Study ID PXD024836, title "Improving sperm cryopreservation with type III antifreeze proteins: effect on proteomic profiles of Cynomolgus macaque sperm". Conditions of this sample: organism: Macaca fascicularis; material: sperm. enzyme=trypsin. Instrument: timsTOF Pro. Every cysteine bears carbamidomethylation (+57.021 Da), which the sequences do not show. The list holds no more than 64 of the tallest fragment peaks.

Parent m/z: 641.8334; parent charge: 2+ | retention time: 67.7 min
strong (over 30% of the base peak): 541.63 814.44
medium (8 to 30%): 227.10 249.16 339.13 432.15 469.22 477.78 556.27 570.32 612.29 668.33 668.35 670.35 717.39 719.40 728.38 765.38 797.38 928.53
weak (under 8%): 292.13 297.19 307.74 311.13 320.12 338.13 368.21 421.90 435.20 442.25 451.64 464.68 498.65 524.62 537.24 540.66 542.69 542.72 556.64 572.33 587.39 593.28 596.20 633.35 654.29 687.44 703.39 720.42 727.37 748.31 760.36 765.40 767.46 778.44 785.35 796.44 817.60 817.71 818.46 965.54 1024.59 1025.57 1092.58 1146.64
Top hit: EEPLPFFYLK - 0.80
Peaks accounted for:
338.13 b3-H2O
469.22 b4
570.32 y4
814.44 y6